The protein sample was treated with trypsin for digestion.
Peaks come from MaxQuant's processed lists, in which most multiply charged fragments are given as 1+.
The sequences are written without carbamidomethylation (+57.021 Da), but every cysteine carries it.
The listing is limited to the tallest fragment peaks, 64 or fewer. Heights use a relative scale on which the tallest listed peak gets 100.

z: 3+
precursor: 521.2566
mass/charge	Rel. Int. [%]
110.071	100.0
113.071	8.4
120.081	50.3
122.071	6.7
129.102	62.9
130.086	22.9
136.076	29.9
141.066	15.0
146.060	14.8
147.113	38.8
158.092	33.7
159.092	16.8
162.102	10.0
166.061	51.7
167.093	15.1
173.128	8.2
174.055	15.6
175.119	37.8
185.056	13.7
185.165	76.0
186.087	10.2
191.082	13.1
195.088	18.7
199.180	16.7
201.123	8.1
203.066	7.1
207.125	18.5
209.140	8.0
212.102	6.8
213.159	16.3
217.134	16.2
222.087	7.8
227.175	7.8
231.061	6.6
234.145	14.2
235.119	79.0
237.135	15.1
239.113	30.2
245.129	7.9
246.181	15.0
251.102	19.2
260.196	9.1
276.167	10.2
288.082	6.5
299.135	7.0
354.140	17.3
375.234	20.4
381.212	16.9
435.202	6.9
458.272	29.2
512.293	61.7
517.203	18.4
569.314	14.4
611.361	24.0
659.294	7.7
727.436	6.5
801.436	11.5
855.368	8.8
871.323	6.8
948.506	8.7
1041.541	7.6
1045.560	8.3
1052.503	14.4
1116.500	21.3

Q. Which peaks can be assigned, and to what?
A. 175.119 y1 +R, 276.167 y2 +T, 375.234 y3 +V, 512.293 y4 +H, 611.361 y5 +V, 801.436 y6 +W[Trp->Kynurenin], 948.506 y7 +F, 1045.560 y8 +P, 239.113 b2 +TH, 354.140 b3 +D, 517.203 b4 +Y, 158.092 y1-NH3, 435.202 internal PFW[Trp->Kynurenin], 110.071 H immonium, 120.081 F immonium, 136.076 Y immonium, 159.092 W immonium

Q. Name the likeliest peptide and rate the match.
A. THDYPFW[Trp->Kynurenin]VHVTR
Estimated confidence: probable